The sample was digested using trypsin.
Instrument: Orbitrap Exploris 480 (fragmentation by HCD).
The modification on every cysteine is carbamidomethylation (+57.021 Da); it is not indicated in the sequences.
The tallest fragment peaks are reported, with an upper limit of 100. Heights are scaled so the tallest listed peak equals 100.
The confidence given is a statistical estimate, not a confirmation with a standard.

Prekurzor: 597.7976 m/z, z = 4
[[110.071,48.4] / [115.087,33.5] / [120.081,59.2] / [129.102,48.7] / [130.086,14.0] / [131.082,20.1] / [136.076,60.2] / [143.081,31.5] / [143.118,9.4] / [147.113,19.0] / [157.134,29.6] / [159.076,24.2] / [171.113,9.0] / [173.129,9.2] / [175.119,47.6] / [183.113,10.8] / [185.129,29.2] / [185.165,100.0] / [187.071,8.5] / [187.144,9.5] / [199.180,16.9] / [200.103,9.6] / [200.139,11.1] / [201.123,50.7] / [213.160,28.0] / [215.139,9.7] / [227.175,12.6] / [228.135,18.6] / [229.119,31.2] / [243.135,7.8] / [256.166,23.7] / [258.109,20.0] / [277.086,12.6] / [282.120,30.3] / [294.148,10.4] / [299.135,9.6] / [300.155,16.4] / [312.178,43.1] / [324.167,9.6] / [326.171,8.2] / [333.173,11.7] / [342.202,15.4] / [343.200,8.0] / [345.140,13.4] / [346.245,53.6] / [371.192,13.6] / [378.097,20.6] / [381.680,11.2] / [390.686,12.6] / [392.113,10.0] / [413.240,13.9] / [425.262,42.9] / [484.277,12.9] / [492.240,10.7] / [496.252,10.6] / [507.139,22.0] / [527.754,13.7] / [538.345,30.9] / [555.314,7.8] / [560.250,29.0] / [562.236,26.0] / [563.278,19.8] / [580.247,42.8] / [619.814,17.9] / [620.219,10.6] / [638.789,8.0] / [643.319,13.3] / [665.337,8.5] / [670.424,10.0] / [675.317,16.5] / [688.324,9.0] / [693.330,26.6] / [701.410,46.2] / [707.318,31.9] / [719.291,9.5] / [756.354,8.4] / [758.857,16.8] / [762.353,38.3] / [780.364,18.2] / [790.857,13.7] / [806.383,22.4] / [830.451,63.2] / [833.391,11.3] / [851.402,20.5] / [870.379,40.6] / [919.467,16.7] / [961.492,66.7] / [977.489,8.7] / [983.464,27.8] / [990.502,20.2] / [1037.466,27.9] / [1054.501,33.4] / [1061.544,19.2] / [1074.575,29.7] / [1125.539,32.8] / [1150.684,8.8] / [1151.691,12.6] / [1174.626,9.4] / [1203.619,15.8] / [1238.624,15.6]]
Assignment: SGHPGGSLSAADILAALYFHEM[Oxidation]K
Confidence in the match: 99%
Mods: oxidation on M22; Elemental formula: C106H162N28O33S; Calculated monoisotopic mass: 2387.1580 Da; Precursor error: +1.4 ppm; Matched intensity: 47%; Neutral mass: 2387.161 Da; Order not fixed by the main ion series: S1-H3, P4-S7, A11-D12, H20-E21
Peak identities:
* 110.071 = imm H
* 120.081 = imm F
* 129.102 = y1-18
* 130.086 = y1-17
* 136.076 = imm Y
* 147.113 = y1
* 256.166 = int. LAA
* 258.109 = int. AAD
* 282.120 = b3
* 294.148 = y2
* 299.135 = int. PGGS
* 300.155 = int. ADI
* 342.202 = int. DIL
* 343.200 = int. LSAA
* 345.140 = int. SAAD
* 371.192 = int. AADI
* 381.680 = b9-18^2
* 390.686 = b9^2
* 413.240 = int. ADIL
* 492.240 = y7^2
* 496.252 = y4-64
* 527.754 = y8^2
* 560.250 = y4
* 562.236 = b7-18
* 563.278 = y9^2
* 580.247 = b7
* 619.814 = y10^2
* 643.319 = y5-64
* 665.337 = a8
* 675.317 = b8-18
* 693.330 = b8
* 707.318 = y5
* 762.353 = b9-18
* 780.364 = b9
* 806.383 = y6-64
* 833.391 = b10-18
* 851.402 = b10
* 870.379 = y6
* 919.467 = y7-64
* 983.464 = y7
* 990.502 = y8-64
* 1037.466 = b12
* 1054.501 = y8
* 1061.544 = y9-64
* 1125.539 = y9
* 1174.626 = y10-64
* 1238.624 = y10